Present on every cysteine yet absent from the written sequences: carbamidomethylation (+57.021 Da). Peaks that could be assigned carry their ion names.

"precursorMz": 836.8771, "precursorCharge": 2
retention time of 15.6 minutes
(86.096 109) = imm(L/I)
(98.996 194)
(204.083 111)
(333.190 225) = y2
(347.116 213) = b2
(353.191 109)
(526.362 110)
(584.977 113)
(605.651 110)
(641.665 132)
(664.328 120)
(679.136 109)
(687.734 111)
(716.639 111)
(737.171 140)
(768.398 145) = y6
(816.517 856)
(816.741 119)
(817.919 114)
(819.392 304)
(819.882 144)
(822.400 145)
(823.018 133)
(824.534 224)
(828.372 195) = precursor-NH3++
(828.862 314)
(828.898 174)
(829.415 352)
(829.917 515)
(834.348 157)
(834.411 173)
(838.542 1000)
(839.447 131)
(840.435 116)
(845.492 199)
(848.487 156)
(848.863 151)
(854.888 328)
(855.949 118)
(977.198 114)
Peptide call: WCSLNEDYSGKWK
P(correct): 90%
Runners-up: none close
Modifications: only the fixed ones | Formula: C75H105N19O23S | Matched intensity: 11% | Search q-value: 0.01 | Protein's organism: Equus caballus | Observed mass: 1671.740 Da | Order taken from the database: W1-C2, S3-D7, Y8-K11, W12-K13

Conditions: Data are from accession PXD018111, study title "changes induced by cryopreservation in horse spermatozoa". Taxon: Equus caballus. The sample: material: spermatozoa; method: UHPLC-Q-TOF MS/MS, positive mode. Protein digestion was performed with trypsin. Which fragmentation method? CID.